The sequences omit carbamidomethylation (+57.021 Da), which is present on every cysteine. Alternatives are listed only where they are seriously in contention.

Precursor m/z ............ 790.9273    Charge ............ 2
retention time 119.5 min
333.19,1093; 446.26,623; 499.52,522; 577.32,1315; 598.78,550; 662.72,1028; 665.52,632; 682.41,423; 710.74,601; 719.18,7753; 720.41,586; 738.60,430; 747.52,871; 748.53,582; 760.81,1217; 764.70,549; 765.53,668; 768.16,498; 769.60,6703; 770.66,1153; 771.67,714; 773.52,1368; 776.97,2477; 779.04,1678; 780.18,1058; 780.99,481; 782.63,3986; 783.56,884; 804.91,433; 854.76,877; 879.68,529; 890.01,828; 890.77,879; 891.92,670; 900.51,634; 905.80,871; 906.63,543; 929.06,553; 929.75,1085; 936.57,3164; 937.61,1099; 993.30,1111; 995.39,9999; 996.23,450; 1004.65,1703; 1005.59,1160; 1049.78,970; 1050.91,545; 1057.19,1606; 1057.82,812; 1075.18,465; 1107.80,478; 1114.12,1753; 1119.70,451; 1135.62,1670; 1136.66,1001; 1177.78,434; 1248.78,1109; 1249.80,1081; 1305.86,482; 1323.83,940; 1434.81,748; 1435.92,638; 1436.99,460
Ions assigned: no assignments
Call: no confident match

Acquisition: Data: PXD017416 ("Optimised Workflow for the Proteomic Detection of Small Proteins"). Material from Bacillus subtilis subsp. subtilis str. 168 was analysed. Sample conditions: strain: 168 trp+; material: cells; extract: Lys-C digest; method: LTQ Orbitrap Elite, CID. Fragmentation was carried out by CID. The fragment scans are low resolution (about ±0.5 m/z).